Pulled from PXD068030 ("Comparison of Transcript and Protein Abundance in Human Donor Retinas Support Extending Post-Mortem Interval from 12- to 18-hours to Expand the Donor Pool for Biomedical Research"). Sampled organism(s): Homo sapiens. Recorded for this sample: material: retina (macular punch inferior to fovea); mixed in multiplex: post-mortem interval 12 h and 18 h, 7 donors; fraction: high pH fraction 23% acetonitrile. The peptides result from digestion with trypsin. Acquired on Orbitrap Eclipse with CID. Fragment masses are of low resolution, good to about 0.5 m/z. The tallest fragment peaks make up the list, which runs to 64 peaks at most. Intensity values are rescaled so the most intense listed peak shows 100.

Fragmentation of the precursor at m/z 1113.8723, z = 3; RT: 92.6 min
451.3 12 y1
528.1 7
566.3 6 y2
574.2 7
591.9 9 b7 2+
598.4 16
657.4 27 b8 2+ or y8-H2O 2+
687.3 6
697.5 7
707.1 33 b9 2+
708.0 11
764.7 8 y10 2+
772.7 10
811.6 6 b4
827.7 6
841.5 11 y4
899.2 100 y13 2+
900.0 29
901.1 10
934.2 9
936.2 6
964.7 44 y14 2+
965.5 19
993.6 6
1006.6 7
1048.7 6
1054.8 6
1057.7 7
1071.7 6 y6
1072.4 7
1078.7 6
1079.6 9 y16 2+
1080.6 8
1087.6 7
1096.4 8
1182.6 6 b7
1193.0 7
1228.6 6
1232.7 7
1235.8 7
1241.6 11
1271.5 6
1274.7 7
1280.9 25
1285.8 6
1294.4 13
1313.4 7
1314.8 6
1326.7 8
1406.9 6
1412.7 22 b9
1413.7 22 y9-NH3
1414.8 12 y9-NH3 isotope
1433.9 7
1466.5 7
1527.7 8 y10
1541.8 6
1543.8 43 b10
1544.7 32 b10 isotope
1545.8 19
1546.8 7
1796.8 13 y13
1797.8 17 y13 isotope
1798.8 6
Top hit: [+304.2071]-VMFENEQMVMPGDPVEMTEFQDK[+304.2071]
Est. probability: 0.99
Close rivals: none
Modified residues: a TMTpro tag on the N-terminus and a TMTpro tag on K23
Formula: C133[13C]14H229N29[15N]4O46S4
Theoretical neutral mass: 3338.5828 Da
Precursor mass error: +3.7 ppm
Share of listed intensity explained: 54%
Bonds covered: 9 of 22
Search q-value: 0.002
Organism: Homo sapiens
Measured neutral mass: 3338.595 Da
Order taken from the database: V1-E4, N5-Q7, M8-V9, P11-D13, P14-M17, T18-E19, F20-Q21